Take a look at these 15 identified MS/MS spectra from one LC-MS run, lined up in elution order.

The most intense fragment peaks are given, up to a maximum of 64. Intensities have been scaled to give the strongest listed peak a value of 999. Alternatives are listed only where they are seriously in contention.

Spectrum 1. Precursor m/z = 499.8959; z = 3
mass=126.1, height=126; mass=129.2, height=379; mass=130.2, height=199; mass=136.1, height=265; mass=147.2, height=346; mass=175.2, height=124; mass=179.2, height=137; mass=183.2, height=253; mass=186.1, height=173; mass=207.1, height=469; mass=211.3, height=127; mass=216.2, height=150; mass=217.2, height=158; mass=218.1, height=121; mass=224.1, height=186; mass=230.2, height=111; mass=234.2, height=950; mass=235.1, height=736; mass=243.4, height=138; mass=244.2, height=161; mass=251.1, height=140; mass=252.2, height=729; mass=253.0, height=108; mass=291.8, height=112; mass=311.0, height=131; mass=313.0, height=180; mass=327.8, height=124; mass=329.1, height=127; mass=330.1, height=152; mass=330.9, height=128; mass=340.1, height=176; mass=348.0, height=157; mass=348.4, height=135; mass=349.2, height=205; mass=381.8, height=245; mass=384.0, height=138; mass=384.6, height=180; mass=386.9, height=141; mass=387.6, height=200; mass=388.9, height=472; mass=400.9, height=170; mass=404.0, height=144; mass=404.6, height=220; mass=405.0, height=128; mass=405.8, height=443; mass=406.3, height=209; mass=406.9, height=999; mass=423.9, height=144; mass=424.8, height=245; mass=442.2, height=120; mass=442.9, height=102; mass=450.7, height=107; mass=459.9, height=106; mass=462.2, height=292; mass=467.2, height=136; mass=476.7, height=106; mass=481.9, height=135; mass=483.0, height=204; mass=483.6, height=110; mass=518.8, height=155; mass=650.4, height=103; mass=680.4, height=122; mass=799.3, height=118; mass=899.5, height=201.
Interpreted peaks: 147.2: y1 +K; 234.2: y2 +S; 406.3: y4 +GD; 406.9: y7++ +DQY; 899.5: y8 +S; 450.7: y8++; 518.8: y9++ +H; 252.2: b2 +NH; 129.2: y1-H2O; 216.2: y2-H2O; 217.2: y2-NH3; 224.1: a2; 175.2: b3++ or y3++; 349.2: y3 or b3; 462.2: b4 or y12+++; 136.1: imm Y
Hits: {"NHPIHSDQYGDSK": "confident"}

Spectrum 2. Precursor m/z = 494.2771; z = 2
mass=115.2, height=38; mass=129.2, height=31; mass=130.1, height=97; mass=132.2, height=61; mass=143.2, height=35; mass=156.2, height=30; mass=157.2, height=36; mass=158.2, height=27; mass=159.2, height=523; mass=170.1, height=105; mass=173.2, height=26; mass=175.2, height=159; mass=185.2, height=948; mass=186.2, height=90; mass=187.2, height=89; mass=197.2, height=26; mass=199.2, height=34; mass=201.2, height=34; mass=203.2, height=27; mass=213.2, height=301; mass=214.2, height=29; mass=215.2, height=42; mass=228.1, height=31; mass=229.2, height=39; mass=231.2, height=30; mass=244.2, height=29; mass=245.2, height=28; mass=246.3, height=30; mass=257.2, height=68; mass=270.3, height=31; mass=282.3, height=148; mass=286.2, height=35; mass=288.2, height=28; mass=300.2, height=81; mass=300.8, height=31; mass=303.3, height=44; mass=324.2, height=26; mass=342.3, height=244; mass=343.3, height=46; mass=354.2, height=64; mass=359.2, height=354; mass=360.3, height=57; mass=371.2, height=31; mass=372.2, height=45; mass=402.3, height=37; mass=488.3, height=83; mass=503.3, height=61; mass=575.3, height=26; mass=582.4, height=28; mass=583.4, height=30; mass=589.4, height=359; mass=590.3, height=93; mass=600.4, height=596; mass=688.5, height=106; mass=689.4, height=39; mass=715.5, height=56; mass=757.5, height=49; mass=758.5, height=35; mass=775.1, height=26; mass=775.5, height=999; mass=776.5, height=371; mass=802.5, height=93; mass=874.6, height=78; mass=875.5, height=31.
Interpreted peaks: 175.2: y1 +R; 359.2: y3 +PS; 488.3: y4 +E; 589.4: y5 +T; 688.5: y6 +V; 775.5: y7 +S; 874.6: y8 +V; 213.2: b2 +LV; 300.2: b3 +S; 157.2: y1-H2O; 244.2: y2-H2O; 342.3: y3-NH3; 757.5: y7-H2O; 282.3: b3-H2O; 185.2: a2; 360.3: y3 iso1; 590.3: y5 iso1; 689.4: y6 iso1; 776.5: y7 iso1; 875.5: y8 iso1
Hits: {"LVSVTEPSR": "confident"}

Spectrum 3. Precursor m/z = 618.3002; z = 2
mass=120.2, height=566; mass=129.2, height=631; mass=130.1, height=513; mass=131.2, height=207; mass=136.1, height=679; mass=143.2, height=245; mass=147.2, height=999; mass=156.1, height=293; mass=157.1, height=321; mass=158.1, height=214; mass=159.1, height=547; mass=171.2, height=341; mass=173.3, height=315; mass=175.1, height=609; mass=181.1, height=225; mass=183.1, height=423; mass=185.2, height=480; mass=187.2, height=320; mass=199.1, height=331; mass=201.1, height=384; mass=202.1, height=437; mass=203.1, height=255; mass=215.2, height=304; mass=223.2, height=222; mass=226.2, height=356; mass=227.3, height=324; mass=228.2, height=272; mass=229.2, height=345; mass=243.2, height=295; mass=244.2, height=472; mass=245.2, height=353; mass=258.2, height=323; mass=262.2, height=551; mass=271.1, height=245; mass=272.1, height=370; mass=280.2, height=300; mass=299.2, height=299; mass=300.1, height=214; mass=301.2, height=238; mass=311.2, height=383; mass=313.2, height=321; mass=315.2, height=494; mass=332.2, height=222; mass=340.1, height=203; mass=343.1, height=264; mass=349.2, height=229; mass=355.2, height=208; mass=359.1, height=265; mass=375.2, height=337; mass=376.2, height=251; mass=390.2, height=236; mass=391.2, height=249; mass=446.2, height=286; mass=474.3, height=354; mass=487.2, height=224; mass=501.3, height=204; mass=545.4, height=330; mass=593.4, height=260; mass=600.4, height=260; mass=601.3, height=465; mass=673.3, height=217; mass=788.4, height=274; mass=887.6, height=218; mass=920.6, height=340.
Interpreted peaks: 147.2: y1 +K; 262.2: y2 +D; 375.2: y3 +L; 474.3: y4 +V; 545.4: y5 +A; 788.4: y7 +DQ; 887.6: y8 +V; 202.1: b2 +SN; 349.2: b3 +M(ox); 129.2: y1-H2O; 332.2: b3-NH3; 673.3: b6-H2O or y6
Hits: {"SNM(ox)VDQAVLDK": "confident"}

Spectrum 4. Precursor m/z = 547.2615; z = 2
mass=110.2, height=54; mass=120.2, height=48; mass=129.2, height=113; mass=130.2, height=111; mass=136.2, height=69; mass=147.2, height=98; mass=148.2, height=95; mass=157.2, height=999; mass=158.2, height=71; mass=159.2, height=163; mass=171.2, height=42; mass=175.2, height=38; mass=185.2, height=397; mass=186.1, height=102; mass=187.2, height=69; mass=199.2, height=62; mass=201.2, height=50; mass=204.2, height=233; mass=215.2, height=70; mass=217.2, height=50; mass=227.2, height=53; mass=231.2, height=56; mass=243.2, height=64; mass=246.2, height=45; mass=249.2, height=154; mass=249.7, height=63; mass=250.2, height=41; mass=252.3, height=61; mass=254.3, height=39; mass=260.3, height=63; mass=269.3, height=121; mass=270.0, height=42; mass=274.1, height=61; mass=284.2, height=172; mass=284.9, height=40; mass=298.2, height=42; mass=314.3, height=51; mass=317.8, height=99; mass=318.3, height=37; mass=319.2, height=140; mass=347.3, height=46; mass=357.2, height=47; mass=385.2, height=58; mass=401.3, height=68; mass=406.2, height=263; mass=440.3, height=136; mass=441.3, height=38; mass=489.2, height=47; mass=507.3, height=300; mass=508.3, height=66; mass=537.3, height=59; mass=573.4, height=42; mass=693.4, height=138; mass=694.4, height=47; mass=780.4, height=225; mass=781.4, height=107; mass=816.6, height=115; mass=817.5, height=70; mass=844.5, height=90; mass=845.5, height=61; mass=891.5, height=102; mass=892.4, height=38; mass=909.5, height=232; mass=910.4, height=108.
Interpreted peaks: 147.2: y1 +K; 204.2: y2 +G; 319.2: y3 +D; 406.2: y4 +S; 507.3: y5 +T; 254.3: y5++; 693.4: y6 +W; 347.3: y6++; 780.4: y7 +S; 909.5: y8 +E; 185.2: b2 +AL; 314.3: b3 +E; 401.3: b4 +S; 129.2: y1-H2O; 489.2: y5-H2O; 891.5: y8-H2O; 157.2: a2; 159.2: imm W; 508.3: y5 iso1; 694.4: y6 iso1; 781.4: y7 iso1; 910.4: y8 iso1
Hits: {"ALESWTSDGK": "confident"}

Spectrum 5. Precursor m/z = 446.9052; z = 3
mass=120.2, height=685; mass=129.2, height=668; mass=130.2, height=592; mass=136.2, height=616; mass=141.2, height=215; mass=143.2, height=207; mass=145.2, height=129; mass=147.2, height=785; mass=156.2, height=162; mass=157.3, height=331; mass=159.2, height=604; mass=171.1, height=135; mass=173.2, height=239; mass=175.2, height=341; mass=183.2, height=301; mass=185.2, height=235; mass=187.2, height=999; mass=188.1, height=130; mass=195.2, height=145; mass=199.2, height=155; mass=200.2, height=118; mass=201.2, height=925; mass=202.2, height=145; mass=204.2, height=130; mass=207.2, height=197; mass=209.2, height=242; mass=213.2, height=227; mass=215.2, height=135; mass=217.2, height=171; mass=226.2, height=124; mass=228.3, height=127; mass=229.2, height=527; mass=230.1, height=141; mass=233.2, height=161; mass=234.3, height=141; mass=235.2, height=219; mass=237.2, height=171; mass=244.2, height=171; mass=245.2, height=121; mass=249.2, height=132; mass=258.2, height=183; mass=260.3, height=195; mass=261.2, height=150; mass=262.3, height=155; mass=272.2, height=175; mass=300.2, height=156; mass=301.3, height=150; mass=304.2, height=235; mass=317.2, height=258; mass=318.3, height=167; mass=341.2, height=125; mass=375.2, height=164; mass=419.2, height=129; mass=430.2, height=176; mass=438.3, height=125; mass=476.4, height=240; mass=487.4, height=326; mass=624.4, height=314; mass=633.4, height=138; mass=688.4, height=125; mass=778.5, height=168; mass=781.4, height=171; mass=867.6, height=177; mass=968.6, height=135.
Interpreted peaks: 147.2: y1 +K; 260.3: y2 +L; 317.2: y3 +G; 159.2: y3++; 430.2: y4 +I; 487.4: y5 +G; 244.2: y5++; 624.4: y6 +H; 867.6: y8 +NE; 968.6: y9 +T; 229.2: b2 +ID; 300.2: b3 +A; 129.2: y1-H2O; 201.2: a2; 272.2: a3
Hits: {"IDAATNEHGIGLK": "confident"}

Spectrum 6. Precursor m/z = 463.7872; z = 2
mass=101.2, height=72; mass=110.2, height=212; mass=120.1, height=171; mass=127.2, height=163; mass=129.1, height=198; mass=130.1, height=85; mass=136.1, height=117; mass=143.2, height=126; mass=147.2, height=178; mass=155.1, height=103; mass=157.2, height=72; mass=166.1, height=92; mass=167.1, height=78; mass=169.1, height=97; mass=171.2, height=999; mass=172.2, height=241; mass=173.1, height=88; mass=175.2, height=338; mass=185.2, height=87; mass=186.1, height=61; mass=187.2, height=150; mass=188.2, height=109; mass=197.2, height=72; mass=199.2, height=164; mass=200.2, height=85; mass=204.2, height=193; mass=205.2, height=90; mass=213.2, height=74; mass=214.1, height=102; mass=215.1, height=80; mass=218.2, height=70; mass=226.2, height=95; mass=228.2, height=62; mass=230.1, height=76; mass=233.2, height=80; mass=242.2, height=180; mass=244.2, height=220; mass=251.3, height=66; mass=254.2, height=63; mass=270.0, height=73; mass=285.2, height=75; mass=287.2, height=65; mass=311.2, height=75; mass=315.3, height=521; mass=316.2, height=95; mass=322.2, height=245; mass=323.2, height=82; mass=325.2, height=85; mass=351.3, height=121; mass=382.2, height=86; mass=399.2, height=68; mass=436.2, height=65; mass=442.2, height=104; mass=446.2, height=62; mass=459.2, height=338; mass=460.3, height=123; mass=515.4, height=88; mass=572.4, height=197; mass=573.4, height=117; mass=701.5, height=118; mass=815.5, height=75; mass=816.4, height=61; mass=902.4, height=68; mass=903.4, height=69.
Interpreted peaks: 147.2: y1 +K; 218.2: y2 +A; 315.3: y3 +P; 515.4: y5 +TV; 171.2: b2 +LG; 242.2: b3 +A; 129.1: y1-H2O; 143.2: a2; 214.1: a3; 285.2: a4
Hits: {"LGAAVTVPAK": "confident"}

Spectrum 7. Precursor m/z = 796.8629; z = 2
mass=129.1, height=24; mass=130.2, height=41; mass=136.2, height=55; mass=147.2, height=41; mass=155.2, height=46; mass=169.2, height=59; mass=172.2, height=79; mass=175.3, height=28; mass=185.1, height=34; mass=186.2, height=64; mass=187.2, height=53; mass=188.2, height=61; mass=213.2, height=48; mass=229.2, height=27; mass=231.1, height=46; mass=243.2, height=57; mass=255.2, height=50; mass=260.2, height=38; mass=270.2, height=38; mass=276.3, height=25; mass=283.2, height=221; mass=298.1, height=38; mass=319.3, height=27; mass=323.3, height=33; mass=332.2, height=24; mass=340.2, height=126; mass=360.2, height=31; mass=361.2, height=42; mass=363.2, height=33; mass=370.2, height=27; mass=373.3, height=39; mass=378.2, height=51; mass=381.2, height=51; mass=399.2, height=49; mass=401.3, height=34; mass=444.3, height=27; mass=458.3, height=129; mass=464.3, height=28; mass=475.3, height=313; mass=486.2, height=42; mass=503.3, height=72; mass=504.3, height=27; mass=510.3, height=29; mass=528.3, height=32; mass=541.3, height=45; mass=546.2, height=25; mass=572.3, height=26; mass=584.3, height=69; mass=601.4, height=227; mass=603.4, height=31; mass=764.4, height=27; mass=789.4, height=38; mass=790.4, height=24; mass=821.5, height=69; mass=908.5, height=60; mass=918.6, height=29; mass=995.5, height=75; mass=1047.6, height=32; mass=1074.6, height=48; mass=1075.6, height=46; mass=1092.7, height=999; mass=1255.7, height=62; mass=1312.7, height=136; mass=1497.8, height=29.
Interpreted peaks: 147.2: y1 +K; 260.2: y2 +I; 373.3: y3 +I; 603.4: y5 +TE; 789.4: y7 +AD; 918.6: y8 +E; 1047.6: y9 +E; 546.2: b5; 129.1: y1-H2O; 130.2: y1-NH3; 243.2: y2-NH3; 169.2: b2-H2O; 298.1: b3-H2O; 399.2: b4-H2O; 528.3: b5-H2O; 790.4: y7 iso1
Hits: {"EGETEEEADTEIIK": "fairly confident"}

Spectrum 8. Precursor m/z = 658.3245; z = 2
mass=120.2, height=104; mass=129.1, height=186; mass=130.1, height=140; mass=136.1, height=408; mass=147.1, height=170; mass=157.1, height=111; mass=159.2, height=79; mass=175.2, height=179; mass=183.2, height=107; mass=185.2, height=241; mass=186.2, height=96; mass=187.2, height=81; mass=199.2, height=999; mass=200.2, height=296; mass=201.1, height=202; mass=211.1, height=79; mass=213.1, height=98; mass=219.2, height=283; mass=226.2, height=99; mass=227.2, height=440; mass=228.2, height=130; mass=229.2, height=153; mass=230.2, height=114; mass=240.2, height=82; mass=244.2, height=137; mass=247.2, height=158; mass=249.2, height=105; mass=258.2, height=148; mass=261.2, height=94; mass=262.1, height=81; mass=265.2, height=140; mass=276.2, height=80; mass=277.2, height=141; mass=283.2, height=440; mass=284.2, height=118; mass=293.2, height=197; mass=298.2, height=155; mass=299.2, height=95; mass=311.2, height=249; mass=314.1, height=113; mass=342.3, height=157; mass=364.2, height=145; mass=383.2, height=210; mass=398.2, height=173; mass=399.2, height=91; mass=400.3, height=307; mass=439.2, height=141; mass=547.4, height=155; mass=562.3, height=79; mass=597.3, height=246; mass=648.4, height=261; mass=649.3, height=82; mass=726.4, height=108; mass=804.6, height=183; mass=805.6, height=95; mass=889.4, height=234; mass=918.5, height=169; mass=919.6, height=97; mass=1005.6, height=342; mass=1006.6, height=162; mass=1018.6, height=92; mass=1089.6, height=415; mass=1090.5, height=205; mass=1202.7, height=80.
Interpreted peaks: 147.1: y1 +K; 276.2: y2 +E; 439.2: y3 +Y; 597.3: y5 +GT; 726.4: y6 +E; 889.4: y7 +Y; 1018.6: y8 +E; 1089.6: y9 +A; 1202.7: y10 +L; 227.2: b2 +IL; 298.2: b3 +A; 129.1: y1-H2O; 258.2: y2-H2O; 199.2: a2; 562.3: a5; 136.1: imm Y; 1090.5: y9 iso1
Hits: {"ILAEYEGTYEK": "confident"}

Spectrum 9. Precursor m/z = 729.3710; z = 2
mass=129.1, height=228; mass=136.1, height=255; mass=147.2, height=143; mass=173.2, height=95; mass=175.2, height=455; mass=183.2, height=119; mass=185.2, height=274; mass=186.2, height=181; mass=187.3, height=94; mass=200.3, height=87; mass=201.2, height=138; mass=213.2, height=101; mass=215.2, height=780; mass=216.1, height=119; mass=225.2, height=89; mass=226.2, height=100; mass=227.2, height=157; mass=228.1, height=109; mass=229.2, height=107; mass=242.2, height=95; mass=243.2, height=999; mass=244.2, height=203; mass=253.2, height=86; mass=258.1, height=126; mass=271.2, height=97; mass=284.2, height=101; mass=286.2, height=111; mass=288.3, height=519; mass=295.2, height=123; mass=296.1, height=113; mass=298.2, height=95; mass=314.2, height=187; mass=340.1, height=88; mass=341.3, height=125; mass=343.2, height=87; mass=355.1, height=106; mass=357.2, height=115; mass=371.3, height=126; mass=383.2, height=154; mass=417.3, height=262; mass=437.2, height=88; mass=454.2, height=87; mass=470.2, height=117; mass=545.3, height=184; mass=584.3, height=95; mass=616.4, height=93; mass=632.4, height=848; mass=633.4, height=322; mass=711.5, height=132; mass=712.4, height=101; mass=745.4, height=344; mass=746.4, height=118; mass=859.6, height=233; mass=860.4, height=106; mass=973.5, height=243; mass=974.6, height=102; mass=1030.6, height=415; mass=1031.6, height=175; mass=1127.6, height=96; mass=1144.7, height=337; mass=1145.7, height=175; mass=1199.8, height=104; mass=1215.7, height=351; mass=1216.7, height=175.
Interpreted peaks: 175.2: y1 +R; 288.3: y2 +I; 417.3: y3 +E; 545.3: y4 +Q; 632.4: y5 +S; 745.4: y6 +I; 859.6: y7 +N; 973.5: y8 +N; 1030.6: y9 +G; 1144.7: y10 +N; 1215.7: y11 +A; 243.2: b2 +LE; 314.2: b3 +A; 271.2: y2-NH3; 1127.6: y10-NH3; 225.2: b2-H2O; 215.2: a2; 286.2: a3; 633.4: y5 iso1; 746.4: y6 iso1; 860.4: y7 iso1; 974.6: y8 iso1; 1031.6: y9 iso1; 1145.7: y10 iso1; 1216.7: y11 iso1
Hits: {"LEANGNNISQEIR": "confident"}

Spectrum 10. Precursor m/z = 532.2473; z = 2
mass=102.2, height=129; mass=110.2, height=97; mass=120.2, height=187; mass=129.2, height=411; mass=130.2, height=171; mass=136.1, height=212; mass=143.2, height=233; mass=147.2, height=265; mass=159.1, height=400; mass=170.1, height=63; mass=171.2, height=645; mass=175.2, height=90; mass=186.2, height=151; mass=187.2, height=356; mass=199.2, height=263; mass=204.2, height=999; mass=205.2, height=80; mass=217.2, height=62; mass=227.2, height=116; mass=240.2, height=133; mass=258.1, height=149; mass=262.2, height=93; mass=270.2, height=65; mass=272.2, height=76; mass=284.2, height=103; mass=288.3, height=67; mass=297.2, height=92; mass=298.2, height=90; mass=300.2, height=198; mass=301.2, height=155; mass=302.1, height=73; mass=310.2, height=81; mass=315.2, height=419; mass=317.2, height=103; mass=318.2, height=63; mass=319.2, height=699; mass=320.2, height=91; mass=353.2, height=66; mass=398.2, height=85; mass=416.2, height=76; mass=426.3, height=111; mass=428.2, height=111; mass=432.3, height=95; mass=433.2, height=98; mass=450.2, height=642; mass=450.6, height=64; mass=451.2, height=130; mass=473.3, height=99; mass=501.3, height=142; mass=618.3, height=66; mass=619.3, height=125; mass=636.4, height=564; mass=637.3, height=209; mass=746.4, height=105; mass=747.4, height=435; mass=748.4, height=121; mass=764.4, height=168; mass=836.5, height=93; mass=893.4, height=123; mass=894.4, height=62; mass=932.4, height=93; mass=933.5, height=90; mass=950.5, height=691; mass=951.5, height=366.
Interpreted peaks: 147.2: y1 +K; 204.2: y2 +G; 319.2: y3 +D; 450.2: y4 +M; 636.4: y5 +W; 764.4: y6 +Q; 893.4: y7 +E; 950.5: y8 +G; 171.2: b2 +LG; 300.2: b3 +E; 428.2: b4 +Q; 129.2: y1-H2O; 186.2: y2-H2O; 187.2: y2-NH3; 432.3: y4-H2O; 433.2: y4-NH3; 618.3: y5-H2O; 619.3: y5-NH3; 746.4: y6-H2O; 747.4: y6-NH3; 932.4: y8-H2O; 143.2: a2; 272.2: a3; 159.1: imm W; 637.3: y5 iso1; 748.4: y6-NH3 iso1; 894.4: y7 iso1; 951.5: y8 iso1
Hits: {"LGEQWMDGK": "confident"}

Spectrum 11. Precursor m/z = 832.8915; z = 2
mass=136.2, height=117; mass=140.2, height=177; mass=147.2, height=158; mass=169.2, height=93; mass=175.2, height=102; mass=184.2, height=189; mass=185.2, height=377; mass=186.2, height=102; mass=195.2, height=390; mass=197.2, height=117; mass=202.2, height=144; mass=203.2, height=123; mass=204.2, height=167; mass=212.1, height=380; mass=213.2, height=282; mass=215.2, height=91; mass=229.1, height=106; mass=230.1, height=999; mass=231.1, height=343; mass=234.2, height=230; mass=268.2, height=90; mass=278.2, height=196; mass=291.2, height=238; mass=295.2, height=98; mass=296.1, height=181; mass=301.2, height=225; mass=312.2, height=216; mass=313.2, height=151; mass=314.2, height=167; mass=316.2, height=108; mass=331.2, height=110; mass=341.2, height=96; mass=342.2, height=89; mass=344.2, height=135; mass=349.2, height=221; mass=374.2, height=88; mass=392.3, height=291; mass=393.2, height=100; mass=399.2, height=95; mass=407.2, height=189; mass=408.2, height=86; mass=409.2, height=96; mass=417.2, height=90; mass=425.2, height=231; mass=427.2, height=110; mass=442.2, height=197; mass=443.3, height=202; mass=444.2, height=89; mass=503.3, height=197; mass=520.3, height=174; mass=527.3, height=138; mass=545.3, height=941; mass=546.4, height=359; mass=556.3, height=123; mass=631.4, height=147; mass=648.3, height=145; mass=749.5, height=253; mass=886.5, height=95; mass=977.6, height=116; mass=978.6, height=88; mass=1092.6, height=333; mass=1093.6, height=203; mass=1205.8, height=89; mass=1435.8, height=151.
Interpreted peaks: 147.2: y1 +K; 234.2: y2 +S; 349.2: y3 +D; 545.3: y5 +PV; 886.5: y8 +NNL; 1435.8: y13; 230.1: b2 +TQ; 301.2: b3 +A; 331.2: y3-H2O; 212.1: b2-H2O; 202.2: a2; 1092.6: a10; 527.3: b5-H2O or y5-H2O; 136.2: imm Y; 546.4: y5 iso1
Hits: {"TQAEDAYNNLPVDSK": "confident"}

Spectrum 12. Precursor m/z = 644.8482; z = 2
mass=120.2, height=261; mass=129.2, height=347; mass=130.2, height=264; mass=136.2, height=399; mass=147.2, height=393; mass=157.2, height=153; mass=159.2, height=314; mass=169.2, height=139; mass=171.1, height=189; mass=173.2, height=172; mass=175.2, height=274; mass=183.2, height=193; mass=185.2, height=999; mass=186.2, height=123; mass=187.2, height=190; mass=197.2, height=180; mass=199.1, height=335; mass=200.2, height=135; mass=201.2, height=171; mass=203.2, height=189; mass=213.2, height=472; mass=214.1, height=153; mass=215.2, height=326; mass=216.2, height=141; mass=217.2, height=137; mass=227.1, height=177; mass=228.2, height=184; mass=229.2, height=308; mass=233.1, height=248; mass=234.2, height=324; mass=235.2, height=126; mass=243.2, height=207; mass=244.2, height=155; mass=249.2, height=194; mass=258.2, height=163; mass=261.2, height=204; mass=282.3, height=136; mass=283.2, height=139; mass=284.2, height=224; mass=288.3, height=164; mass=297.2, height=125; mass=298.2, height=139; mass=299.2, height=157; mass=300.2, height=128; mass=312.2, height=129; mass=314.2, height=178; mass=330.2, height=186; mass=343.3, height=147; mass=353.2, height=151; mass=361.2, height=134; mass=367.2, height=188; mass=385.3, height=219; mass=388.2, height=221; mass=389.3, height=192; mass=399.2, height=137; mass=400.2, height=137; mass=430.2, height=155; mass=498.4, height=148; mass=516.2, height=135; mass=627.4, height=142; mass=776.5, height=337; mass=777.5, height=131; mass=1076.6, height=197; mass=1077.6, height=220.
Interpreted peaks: 147.2: y1 +K; 388.2: y4 +GAL; 516.2: y5 +Q; 776.5: y7 +PY; 1076.6: y10 +ADN; 213.2: b2 +VI; 284.2: b3 +A; 399.2: b4 +D; 129.2: y1-H2O; 243.2: y2-NH3; 314.2: y3-NH3; 498.4: y5-H2O; 185.2: a2; 136.2: imm Y; 777.5: y7 iso1
Hits: {"VIADNPYQGALK": "confident"}

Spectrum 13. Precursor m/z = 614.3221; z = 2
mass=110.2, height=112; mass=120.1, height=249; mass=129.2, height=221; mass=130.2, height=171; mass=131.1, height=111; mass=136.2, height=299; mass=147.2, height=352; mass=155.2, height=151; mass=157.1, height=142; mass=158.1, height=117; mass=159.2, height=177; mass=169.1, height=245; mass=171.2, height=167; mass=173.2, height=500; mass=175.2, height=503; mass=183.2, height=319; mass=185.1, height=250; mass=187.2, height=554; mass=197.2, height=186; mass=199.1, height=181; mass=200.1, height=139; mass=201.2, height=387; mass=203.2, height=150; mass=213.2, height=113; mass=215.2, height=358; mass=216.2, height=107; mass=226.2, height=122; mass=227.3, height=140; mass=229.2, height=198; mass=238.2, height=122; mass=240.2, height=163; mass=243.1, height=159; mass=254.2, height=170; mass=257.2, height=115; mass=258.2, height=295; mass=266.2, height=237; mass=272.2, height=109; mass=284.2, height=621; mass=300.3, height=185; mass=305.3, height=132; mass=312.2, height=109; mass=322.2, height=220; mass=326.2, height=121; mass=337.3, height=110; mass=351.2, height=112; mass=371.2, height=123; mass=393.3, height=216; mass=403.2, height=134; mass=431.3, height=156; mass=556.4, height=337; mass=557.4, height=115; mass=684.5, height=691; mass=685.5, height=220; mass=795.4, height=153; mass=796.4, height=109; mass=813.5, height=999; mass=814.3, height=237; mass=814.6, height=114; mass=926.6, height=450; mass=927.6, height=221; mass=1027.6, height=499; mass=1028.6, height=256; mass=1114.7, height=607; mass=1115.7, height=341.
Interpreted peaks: 175.2: y1 +R; 322.2: y2 +F; 393.3: y3 +A; 556.4: y4 +Y; 684.5: y5 +Q; 813.5: y6 +E; 926.6: y7 +L; 1027.6: y8 +T; 1114.7: y9 +S; 201.2: b2 +IS; 157.1: y1-H2O; 305.3: y2-NH3; 183.2: b2-H2O; 284.2: b3-H2O; 173.2: a2; 120.1: imm F; 136.2: imm Y; 557.4: y4 iso1; 685.5: y5 iso1; 927.6: y7 iso1; 1028.6: y8 iso1; 1115.7: y9 iso1
Hits: {"ISTLEQYAFR": "confident"}

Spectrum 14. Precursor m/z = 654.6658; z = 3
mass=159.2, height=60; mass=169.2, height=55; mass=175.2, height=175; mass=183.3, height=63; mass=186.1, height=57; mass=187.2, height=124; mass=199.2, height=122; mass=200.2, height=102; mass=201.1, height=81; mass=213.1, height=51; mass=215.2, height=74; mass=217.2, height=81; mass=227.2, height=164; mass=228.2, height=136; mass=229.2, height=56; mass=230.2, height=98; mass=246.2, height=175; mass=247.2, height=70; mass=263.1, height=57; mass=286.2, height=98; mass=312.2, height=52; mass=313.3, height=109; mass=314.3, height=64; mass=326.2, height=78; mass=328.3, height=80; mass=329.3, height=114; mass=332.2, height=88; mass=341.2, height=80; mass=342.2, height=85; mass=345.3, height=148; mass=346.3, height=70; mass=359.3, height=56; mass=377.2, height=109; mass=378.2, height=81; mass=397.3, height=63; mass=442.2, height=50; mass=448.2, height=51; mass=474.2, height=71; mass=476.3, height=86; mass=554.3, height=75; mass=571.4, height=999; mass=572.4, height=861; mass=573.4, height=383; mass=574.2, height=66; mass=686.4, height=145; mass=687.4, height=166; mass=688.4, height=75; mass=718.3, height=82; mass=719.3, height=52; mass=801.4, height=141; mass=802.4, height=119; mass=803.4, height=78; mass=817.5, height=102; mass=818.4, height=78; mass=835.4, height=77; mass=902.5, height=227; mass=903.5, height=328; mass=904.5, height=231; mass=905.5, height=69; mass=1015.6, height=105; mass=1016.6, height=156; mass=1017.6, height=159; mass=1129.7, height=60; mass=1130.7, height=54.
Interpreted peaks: 175.2: y1 +R; 345.3: y3 +VA; 571.4: y5 +PE; 286.2: y5++; 686.4: y6 +D; 801.4: y7 +D; 902.5: y8 +T; 1015.6: y9 +I; 359.3: b4; 328.3: y3-NH3; 554.3: y5-NH3; 341.2: b4-H2O; 718.3: b7-NH3; 817.5: b8-NH3; 687.4: b13-H2O++; 246.2: b3 or y2
Hits: {"SGTIFDNVLITDDPEVAR": "confident"}

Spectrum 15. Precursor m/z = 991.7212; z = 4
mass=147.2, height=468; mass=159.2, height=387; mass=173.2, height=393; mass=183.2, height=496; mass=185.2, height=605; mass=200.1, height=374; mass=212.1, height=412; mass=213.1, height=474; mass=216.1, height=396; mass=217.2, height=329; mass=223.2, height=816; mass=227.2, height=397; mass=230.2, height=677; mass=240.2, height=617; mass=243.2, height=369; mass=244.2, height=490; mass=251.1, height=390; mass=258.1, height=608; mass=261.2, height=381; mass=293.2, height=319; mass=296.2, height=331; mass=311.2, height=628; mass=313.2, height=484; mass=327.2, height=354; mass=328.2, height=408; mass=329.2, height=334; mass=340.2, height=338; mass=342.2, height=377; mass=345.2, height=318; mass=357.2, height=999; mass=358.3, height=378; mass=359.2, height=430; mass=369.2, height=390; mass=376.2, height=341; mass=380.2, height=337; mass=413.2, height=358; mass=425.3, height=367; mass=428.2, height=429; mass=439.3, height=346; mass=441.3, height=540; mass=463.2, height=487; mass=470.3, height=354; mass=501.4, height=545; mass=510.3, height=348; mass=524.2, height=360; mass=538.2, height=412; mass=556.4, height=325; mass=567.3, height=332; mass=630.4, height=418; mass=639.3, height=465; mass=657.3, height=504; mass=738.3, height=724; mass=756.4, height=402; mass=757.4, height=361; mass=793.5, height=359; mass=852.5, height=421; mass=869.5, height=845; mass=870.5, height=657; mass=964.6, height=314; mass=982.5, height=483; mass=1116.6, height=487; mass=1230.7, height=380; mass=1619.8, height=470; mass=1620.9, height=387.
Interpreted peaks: 147.2: y1 +K; 357.2: y3 +PL; 501.4: y5 +GS; 630.4: y6 +E; 793.5: y7 +Y; 1116.6: y10 +GHE; 1230.7: y11 +N; 1619.8: y14 +NQF; 213.1: b2 +DP; 327.2: b3 +N; 428.2: b4 +T; 556.4: b5 +Q; 657.3: b6 +T; 756.4: b7 +V; 869.5: b8 +L; 982.5: b9 +I; 964.6: b9-H2O; 185.2: a2; 1620.9: y14 iso1
Hits: {"DPNTQTVLISYETQEQAQQAVNQFNGHEYEGSPLK": "fairly confident"}

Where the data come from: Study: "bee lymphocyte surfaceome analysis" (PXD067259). Organism of origin: Apis mellifera. Sample conditions: material: hemocytes; extract: cell-surface tryptic shaving peptides. Digestion enzyme: trypsin. Run on Orbitrap Exploris 240, fragmented with HCD. Expect fragment mass errors of up to 0.5 m/z.